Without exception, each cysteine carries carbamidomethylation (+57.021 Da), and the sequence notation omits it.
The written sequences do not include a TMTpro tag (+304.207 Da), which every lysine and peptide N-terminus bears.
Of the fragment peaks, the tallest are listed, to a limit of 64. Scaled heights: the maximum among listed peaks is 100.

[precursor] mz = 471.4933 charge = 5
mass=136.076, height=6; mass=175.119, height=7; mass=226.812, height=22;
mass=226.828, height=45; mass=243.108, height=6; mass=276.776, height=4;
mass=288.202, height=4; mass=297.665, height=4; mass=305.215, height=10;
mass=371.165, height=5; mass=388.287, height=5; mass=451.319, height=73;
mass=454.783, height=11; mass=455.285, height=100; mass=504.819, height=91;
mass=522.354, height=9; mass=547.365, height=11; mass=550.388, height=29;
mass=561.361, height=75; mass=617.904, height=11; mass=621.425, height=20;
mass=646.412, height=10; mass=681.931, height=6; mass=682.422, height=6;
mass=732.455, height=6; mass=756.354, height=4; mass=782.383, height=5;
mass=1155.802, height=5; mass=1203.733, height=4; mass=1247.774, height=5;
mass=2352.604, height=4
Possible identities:
1. KGDVIIGANQQAVK | 99%
Chemical formula: C86[13C]21H184N22[15N]6O29
Calculated mass: 2352.4311 Da
Matched intensity: 73%
Order taken from the database: K1-D3, N9-Q11
Fragment matches: 243.11 is internal-NQ, 305.22 is cleaved tag, 371.17 is internal-NQQ, 451.32 is y1, 455.29 is b3^2+, 504.82 is b4^2+, 550.39 is y2, 561.36 is b5^2+, 617.90 is b6^2+, 621.43 is y3, 646.41 is b7^2+, 681.93 is b8^2+, 732.46 is y4-17

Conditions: The sample was digested using trypsin. Spectrometer: Orbitrap Fusion Lumos.